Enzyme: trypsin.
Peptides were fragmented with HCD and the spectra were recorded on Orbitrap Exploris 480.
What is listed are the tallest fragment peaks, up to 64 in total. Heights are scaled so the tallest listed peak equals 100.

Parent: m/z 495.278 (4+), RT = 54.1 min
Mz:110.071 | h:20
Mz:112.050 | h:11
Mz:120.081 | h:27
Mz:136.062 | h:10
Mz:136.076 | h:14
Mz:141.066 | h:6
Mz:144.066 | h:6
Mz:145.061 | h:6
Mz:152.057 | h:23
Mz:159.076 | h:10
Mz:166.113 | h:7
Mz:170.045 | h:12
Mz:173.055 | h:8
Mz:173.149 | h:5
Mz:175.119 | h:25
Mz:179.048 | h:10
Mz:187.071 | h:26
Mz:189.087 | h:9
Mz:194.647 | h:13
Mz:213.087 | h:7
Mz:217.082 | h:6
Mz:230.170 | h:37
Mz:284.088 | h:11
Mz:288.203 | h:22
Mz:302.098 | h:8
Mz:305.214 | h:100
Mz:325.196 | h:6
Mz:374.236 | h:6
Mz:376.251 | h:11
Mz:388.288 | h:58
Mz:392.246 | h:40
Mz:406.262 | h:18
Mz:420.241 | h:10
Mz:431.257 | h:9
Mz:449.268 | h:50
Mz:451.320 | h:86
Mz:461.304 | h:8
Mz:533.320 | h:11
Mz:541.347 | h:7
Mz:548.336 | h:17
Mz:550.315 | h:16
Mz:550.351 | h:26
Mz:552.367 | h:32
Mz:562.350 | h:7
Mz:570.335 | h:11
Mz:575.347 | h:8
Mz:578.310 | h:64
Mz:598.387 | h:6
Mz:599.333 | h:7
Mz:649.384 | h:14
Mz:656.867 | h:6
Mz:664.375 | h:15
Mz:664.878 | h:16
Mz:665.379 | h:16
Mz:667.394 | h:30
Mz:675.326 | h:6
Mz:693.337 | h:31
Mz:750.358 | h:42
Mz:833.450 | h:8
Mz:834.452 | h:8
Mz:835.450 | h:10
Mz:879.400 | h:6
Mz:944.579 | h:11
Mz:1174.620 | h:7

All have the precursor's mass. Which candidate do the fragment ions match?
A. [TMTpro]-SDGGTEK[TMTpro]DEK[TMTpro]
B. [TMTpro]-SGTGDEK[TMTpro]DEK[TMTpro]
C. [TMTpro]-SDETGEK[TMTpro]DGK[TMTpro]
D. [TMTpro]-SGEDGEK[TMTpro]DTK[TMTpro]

D, which is [TMTpro]-SGEDGEK[TMTpro]DTK[TMTpro].

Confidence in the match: very strong
Marked peaks:
451.32 y1
552.37 y2
667.39 y3
550.35 y4^2
392.25 b1
449.27 b2
578.31 b3
693.34 b4
750.36 b5
879.40 b6
649.38 y3-H2O
325.20 y3-H2O^2
541.35 y4-H2O^2
431.26 b2-H2O
675.33 b4-H2O
550.32 a3
284.09 internal GED-H2O
302.10 internal GED
305.21 cleaved tag